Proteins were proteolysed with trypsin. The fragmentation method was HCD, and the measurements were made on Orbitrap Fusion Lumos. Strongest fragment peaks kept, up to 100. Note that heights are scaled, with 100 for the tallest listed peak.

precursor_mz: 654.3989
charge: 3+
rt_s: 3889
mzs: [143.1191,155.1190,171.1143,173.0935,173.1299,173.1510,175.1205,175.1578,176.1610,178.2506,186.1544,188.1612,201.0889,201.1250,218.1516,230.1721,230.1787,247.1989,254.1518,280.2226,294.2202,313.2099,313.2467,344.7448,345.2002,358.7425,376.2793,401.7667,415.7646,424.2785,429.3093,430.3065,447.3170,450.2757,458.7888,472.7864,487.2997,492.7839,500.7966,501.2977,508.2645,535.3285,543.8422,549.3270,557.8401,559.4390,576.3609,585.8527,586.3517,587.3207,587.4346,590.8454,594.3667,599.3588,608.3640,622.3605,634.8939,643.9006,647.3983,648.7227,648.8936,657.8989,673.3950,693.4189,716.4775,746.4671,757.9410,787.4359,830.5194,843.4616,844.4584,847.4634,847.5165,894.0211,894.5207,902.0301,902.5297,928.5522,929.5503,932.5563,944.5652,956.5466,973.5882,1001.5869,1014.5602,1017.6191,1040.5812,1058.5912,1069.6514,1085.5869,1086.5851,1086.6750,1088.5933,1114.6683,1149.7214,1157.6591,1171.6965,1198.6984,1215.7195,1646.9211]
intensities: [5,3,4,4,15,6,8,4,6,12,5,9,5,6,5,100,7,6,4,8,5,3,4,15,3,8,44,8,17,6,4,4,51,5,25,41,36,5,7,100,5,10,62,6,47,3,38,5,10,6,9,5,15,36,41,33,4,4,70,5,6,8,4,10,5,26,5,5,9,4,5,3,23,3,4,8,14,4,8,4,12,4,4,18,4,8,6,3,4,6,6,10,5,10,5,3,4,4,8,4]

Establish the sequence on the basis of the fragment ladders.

Taking the precursor at m/z 654.3989 with its charge of 3+, we get a neutral mass of 1960.175 Da.

Start at 19.018 (water plus a proton) and follow the y series from the C-terminus:
y1 376.2793: +357.2615 = K(+229.16)
y2 447.3170: +71.0377 = A
y3 576.3609: +129.0439 = E
y4 647.3983: +71.0374 = A
y5 746.4671: +99.0688 = V
y6 847.5165: +101.0494 = T
y8 1017.6191: +170.1026 = a gap (could be A + V, or G + L/I, in either order)
Spacing between the final y ion and MH+: 943.56 = unidentified residues

Here is the b series, read from the N-terminus and starting from a proton (1.007):
b1 587.4346: +586.4273 = K(+229.16) with the terminal +229.16
b2 716.4775: +129.0429 = E
b3 830.5194: +114.0419 = N
b4 944.5652: +114.0458 = N
b5 1001.5869: +57.0217 = G
b6 1114.6683: +113.0814 = L/I
b7 1215.7195: +101.0512 = T

[TMT6plex]-K[TMT6plex]ENNGLTVAEAK[TMT6plex], calculated mass 1960.156 Da, is the peptide that was matched. Caveat: nothing in these steps tells L from I.

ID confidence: almost certain, 99%
Assigned peaks: 230.1721 is tag ion | 501.2977 is b(5)++ | 647.3983 is y(4) | 447.3170 is y(2) | 557.8401 is b(6)++ | 376.2793 is y(1) | 472.7864 is b(4)++ | 608.3640 is b(7)++ | 576.3609 is y(3) | 599.3588 is b(7)-H2O++ | 746.4671 is y(5) | 847.5165 is y(6) | 1001.5869 is b(5) | 415.7646 is b(3)++ | 173.1299 is int. TV-CO | 944.5652 is b(4) | 1114.6683 is b(6) | 693.4189 is b(9)++ | 1086.6750 is a(6) | 587.4346 is b(1) | 830.5194 is b(3) | 1215.7195 is b(7) | 657.8989 is b(8)++ | 1017.6191 is y(8) | 358.7425 is b(2)++ | 201.1250 is int. TV | 549.3270 is b(6)-NH3++ | 648.8936 is b(8)-H2O++ | 492.7839 is b(5)-NH3++ | 294.2202 is b(1)++ | 716.4775 is b(2) | 757.9410 is b(10)++ | 648.7227 is parent-NH3+++ | 143.1191 is int. GL-CO | 201.0889 is int. AE | 973.5882 is a(5) | 173.0935 is int. AE-CO | 171.1143 is int. GL | 1198.6984 is b(7)-NH3 | 429.3093 is y(2)-H2O | 559.4390 is a(1)